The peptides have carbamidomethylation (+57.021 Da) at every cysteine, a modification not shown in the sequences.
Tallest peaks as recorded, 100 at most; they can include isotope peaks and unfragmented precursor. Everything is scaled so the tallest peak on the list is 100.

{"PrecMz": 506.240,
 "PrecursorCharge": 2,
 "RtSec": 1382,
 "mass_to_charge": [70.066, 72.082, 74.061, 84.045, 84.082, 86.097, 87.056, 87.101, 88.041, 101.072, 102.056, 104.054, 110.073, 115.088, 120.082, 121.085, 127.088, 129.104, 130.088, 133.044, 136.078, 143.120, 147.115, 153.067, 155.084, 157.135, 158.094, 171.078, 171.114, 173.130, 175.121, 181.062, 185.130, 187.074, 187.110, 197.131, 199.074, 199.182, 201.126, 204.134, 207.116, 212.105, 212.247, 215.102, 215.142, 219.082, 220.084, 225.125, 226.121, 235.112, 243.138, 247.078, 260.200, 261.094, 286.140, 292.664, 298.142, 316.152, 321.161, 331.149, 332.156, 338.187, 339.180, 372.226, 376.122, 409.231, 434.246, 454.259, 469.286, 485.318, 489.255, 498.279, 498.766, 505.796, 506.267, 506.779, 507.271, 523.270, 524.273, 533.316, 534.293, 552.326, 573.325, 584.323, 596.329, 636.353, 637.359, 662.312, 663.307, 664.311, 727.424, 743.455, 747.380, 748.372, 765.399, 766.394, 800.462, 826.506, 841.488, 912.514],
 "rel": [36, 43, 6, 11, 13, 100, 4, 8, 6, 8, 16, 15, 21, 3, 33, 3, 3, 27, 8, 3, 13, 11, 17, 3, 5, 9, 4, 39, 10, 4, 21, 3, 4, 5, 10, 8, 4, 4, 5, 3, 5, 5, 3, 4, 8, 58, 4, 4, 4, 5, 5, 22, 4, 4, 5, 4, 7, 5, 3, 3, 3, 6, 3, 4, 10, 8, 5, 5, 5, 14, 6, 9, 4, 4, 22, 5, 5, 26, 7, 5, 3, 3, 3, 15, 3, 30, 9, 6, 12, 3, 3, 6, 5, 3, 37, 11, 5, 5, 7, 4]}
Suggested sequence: DMEINAYR, 98%
Mods: none
Chemical formula: C42H66N12O15S
Backbone bonds with an ion: 5 of 7
Measured neutral mass: 1010.465 Da
Termini: one end was not made by the enzyme
Order not shown by the fragments: D1-M2, N5-A6
Ion assignments: 84.05 -> immonium E-H2O; 86.10 -> immonium L/I; 87.06 -> immonium N; 87.10 -> immonium L/I 13C; 88.04 -> a1; 102.06 -> immonium E; 104.05 -> immonium M; 136.08 -> immonium Y; 158.09 -> y1-NH3; 175.12 -> y1; 219.08 -> a2; 220.08 -> a2 13C; 247.08 -> b2; 321.16 -> y2-NH3; 338.19 -> y2; 376.12 -> b3; 523.27 -> y4; 524.27 -> y4 13C; 636.35 -> y5; 637.36 -> y5 13C; 748.37 -> y6-NH3; 765.40 -> y6

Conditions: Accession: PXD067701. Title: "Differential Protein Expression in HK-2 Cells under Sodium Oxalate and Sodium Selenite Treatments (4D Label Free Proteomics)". Origin (species): Homo sapiens. Human proximal tubular HK-2 cells were exposed to sodium oxalate (with sodium selenite also studied) to investigate oxalate-induced injury and ferroptosis by label-free proteomics. These runs hold untreated HK-2 cells and sodium oxalate-treated cells, three replicates each. Digestion was done with trypsin. Acquisition: HCD on Q Exactive.